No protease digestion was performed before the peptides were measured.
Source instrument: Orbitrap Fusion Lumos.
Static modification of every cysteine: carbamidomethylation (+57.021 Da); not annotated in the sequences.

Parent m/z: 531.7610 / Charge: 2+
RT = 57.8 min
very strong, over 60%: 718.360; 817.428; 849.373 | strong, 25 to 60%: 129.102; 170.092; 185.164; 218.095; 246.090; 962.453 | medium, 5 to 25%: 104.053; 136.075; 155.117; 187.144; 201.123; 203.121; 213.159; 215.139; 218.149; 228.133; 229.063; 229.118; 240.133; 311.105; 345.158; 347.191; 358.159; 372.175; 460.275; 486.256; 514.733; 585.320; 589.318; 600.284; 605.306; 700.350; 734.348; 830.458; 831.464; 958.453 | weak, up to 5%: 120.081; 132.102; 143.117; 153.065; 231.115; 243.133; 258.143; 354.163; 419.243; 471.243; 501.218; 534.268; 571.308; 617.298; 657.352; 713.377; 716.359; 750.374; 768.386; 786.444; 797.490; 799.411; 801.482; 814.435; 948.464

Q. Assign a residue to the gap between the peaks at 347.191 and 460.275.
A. The gap amounts to 113.084; the matching residue is leucine or isoleucine (L/I) at residue mass 113.084.

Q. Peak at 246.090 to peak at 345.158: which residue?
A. The two peaks differ by 99.068; this matches valine (V), residue mass 99.068.

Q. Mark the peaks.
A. 218.15: y2 +KA | 347.19: y3 +E | 460.28: y4 +L | 589.32: y5 +E | 718.36: y6 +E | 817.43: y7 +V | 948.46: y8 +M | 246.09: b2 +NM | 345.16: b3 +V | 201.12: y2-NH3 | 571.31: y5-H2O | 700.35: y6-H2O | 799.41: y7-H2O | 229.06: b2-NH3 | 218.10: a2 | 203.12: internal-MV-CO | 215.14: internal-EL-CO | 229.12: internal-VE | 231.12: internal-MV | 240.13: internal-EK-H2O | 243.13: internal-EL | 258.14: internal-EK | 354.16: internal-EEL-H2O | 358.16: internal-VEE | 372.18: internal-EEL | 471.24: internal-VEEL | 501.22: internal-EELE | 104.05: imm M

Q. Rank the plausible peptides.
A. NMVEELEKA [confident, 99%]